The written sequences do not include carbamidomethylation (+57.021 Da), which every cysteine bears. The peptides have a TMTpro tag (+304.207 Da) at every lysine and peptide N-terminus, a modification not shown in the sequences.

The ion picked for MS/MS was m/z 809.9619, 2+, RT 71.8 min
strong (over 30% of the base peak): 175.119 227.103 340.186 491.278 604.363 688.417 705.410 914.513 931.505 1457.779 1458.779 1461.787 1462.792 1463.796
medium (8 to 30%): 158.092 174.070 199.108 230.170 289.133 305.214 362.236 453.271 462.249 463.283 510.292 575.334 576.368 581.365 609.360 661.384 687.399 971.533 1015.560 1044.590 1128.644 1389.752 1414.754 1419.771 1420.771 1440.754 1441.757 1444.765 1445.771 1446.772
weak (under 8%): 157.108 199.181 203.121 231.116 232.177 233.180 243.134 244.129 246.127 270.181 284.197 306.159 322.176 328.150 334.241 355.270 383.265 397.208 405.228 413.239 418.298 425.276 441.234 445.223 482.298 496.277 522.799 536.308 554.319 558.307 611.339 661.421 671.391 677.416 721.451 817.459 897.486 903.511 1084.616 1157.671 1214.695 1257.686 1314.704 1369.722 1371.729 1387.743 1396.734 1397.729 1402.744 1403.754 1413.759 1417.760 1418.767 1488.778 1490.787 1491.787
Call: GEITPELLGVMR 99%
Mods: only the fixed ones | Calculated mass: 1617.9085 Da | Share of listed intensity explained: 55% | Protein match: Guanine nucleotide-binding protein G(z) subunit alpha (Gnaz, P19627) | Taxon: Rattus norvegicus
Assigned peaks:
m/z 175.119: y1
m/z 306.159: y2
m/z 405.228: y3
m/z 462.249: y4
m/z 575.334: y5
m/z 688.417: y6
m/z 817.459: y7
m/z 914.513: y8
m/z 1015.560: y9
m/z 1128.644: y10
m/z 1257.686: y11
m/z 362.236: b1
m/z 491.278: b2
m/z 604.363: b3
m/z 705.410: b4
m/z 931.505: b6
m/z 1044.590: b7
m/z 1157.671: b8
m/z 1214.695: b9
m/z 157.108: y1-18
m/z 158.092: y1-17
m/z 289.133: y2-17
m/z 445.223: y4-17
m/z 558.307: y5-17
m/z 671.391: y6-17
m/z 897.486: y8-17
m/z 687.399: b4-18
m/z 334.241: a1
m/z 463.283: a2
m/z 576.368: a3
m/z 677.416: a4
m/z 903.511: a6
m/z 199.108: internal TP
m/z 203.121: internal VM-28
m/z 227.103: internal PE
m/z 231.116: internal VM
m/z 243.134: internal EI
m/z 270.181: internal LGV
m/z 284.197: internal LLG
m/z 322.176: internal PEL-18
m/z 328.150: internal TPE
m/z 340.186: internal PEL
m/z 383.265: internal LLGV
m/z 413.239: internal ELLG
m/z 441.234: internal EITP
m/z 453.271: internal PELL
m/z 510.292: internal PELLG
m/z 609.360: internal PELLGV
m/z 305.214: cleaved tag

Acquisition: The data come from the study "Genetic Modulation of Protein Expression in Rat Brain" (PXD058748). This one is from Rattus norvegicus. Sample conditions: material: whole brain. Digestion of the proteins employed trypsin. Tandem mass spectra were obtained on Orbitrap Fusion by means of HCD fragmentation.